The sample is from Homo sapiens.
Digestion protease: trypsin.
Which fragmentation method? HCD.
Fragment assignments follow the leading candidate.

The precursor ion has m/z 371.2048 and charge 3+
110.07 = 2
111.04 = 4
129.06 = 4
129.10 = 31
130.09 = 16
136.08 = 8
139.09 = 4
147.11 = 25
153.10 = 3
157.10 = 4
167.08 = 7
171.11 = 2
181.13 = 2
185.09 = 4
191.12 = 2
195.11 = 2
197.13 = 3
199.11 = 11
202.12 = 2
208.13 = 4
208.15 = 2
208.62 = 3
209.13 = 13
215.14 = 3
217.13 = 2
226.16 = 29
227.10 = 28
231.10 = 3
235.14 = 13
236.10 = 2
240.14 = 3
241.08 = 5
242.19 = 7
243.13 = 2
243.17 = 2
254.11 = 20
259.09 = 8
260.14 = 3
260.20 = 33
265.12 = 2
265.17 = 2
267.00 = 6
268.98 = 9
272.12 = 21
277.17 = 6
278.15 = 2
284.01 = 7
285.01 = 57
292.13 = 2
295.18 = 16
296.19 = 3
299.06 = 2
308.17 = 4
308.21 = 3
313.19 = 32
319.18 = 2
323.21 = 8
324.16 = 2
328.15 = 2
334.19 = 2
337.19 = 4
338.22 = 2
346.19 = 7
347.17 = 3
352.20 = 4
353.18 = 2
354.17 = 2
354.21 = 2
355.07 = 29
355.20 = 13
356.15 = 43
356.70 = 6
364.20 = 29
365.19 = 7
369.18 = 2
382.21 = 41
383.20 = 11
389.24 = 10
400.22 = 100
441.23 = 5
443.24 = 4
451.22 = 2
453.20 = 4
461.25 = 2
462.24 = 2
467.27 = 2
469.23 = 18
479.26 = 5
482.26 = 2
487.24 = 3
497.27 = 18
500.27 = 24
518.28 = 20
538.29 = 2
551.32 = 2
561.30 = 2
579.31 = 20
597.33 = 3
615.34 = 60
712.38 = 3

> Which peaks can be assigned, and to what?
[(147.11, "y1"), (260.20, "y2"), (389.24, "y3"), (518.28, "y4"), (615.34, "y5"), (308.17, "y5++"), (712.38, "y6"), (356.70, "y6++"), (226.16, "b2"), (313.19, "b3"), (157.10, "b3++"), (400.22, "b4"), (497.27, "b5"), (129.10, "y1-H2O"), (130.09, "y1-NH3"), (242.19, "y2-H2O"), (243.17, "y2-NH3"), (500.27, "y4-H2O"), (597.33, "y5-H2O"), (208.15, "b2-H2O"), (209.13, "b2-NH3"), (295.18, "b3-H2O"), (382.21, "b4-H2O"), (383.20, "b4-NH3"), (479.26, "b5-H2O"), (240.14, "b5-H2O++"), (353.18, "b7-H2O++"), (167.08, "internal PS-H2O"), (185.09, "internal PS"), (195.11, "internal PP"), (199.11, "internal PE-CO"), (215.14, "internal EL-CO"), (227.10, "internal PE"), (231.10, "internal EE-CO"), (241.08, "internal EE-H2O"), (243.13, "internal EL"), (254.11, "internal PSS-H2O"), (259.09, "internal EE"), (272.12, "internal PSS"), (324.16, "internal PPE"), (356.15, "internal PEE"), (369.18, "internal PSSP"), (453.20, "internal PPEE"), (469.23, "internal PEEL")]

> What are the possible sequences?
KPSSPPEELK (99%)